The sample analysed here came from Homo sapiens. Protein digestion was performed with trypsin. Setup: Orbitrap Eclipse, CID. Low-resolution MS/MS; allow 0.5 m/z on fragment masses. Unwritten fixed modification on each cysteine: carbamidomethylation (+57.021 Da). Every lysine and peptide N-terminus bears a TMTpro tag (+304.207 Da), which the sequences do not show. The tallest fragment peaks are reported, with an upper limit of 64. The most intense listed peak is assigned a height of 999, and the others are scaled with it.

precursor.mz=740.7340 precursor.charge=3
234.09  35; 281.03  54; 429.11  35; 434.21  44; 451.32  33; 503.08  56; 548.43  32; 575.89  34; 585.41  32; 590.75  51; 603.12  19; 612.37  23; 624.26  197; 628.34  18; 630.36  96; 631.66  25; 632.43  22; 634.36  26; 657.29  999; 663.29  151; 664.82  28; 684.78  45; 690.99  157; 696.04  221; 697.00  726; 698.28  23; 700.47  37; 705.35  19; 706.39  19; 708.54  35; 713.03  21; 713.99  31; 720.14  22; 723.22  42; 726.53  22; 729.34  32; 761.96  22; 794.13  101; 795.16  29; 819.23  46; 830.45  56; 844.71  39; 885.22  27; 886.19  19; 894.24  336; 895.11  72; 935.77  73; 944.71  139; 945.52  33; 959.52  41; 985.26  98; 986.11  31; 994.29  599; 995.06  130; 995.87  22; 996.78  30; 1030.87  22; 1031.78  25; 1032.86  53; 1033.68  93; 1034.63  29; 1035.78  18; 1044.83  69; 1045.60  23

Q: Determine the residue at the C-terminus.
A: Asparagine, written N.

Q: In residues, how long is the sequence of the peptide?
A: Number of residues: 17.

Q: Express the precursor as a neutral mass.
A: 2219.180 Da, from (m/z − 1.00728) × 3.

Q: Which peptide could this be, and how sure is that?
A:
#1 EIYFHGEPIPVTVTVTN 0.99

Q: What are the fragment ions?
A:
y2: 234.09
b8-H2O++: 630.36
y6: 634.36
b9++: 696.04
b11++: 794.13
y8: 830.45
y16++ or b13++: 894.24
b14++: 944.71
b15-H2O++: 985.26
b15++: 994.29
b6-H2O: 1033.68
b6-H2O isotope: 1034.63

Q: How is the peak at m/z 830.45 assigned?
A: m/z 830.45 is labelled y8, which refers to the last 8 residues (PVTVTVTN), charge 1+.

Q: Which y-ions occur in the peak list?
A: y2, y6 and y8.